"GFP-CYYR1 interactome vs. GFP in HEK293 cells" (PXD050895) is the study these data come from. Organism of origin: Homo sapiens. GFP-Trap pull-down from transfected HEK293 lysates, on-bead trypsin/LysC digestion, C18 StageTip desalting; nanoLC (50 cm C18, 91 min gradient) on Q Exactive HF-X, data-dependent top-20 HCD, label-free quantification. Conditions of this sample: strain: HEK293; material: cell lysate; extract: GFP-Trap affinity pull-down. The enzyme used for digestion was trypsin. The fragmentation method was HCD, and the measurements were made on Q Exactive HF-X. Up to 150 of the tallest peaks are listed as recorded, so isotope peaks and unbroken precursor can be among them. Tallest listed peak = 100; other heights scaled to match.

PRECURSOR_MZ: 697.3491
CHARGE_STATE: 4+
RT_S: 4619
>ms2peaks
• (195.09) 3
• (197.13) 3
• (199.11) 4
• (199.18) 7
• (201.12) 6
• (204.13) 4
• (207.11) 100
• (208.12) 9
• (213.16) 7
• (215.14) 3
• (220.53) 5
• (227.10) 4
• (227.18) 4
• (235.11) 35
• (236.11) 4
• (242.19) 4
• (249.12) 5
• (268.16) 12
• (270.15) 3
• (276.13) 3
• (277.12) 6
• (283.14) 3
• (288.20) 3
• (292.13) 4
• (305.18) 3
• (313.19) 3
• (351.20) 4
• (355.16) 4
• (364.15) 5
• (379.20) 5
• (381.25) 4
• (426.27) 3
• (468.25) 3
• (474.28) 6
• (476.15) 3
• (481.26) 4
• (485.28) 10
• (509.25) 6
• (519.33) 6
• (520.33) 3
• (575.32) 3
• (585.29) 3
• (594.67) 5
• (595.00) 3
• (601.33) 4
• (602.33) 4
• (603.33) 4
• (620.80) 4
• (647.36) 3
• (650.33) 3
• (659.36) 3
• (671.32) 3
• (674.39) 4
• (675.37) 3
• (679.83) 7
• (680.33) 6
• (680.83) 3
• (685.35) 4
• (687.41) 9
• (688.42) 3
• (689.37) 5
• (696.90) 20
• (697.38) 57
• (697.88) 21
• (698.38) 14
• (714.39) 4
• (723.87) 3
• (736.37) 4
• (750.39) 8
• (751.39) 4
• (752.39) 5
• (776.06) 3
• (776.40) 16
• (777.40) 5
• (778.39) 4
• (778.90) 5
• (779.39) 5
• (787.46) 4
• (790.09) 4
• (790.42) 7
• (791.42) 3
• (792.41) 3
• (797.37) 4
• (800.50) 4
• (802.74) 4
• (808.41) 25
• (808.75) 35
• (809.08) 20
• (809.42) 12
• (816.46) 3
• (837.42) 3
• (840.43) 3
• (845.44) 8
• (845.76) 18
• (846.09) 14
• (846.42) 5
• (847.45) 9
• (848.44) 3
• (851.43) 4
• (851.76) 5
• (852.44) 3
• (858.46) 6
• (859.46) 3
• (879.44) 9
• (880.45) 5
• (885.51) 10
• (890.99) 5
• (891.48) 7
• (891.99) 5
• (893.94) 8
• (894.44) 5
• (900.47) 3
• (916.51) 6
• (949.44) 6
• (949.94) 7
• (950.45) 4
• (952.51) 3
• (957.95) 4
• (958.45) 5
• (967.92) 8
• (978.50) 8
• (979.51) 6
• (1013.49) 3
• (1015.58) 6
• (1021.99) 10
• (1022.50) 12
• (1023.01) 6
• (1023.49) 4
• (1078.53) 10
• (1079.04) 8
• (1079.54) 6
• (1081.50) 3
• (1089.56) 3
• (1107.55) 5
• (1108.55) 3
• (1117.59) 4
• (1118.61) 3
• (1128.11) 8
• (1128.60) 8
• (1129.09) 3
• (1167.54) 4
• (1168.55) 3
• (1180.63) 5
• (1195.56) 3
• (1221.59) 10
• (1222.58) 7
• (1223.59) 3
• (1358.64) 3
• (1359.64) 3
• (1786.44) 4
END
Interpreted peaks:
199.11  internal EP-CO
207.11  a2
208.12  a2 isotope
213.16  internal VL
227.10  internal EP
235.11  b2
236.11  b2 isotope
242.19  internal LK
249.12  internal FE-CO
268.16  internal PAV
277.12  internal FE
288.20  y2
364.15  b3
381.25  internal PAVL
474.28  y3
585.29  b11-NH3(2+)
603.33  y4
671.32  y10-NH3(2+)
679.83  y10(2+)
680.33  y10(2+) isotope
680.83  y10(2+) 2nd isotope
736.37  y11(2+)
750.39  y5
751.39  y5 isotope
752.39  y18(3+)
776.06  y19(3+)
808.41  y20(3+)
808.75  y20(3+) isotope
809.08  y20(3+) 2nd isotope
809.42  y20(3+) 3rd isotope
840.43  b15(2+)
851.43  y21(3+)
851.76  y21(3+) isotope
879.44  y6
893.94  y14(2+)
894.44  y14(2+) isotope
900.47  y22(3+)
949.44  y15-NH3(2+)
949.94  y15-NH3(2+) isotope
950.45  y15-NH3(2+) 2nd isotope
957.95  y15(2+)
958.45  y15(2+) isotope
978.50  y7
979.51  y7 isotope
1013.49  y16-NH3(2+)
1021.99  y16(2+)
1022.50  y16(2+) isotope
1078.53  y17(2+)
1079.04  y17(2+) isotope
1079.54  y17(2+) 2nd isotope
1107.55  y8
1108.55  y8 isotope
1221.59  y9
1358.64  y10
1359.64  y10 isotope
Call: SFEPAVLKQGEEIHNEVEFEWLR
Estimated probability: 0.99
Modifications: none
Formula: C127H188N32O39
Mass error: -1.4 ppm
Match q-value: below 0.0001
Species: Homo sapiens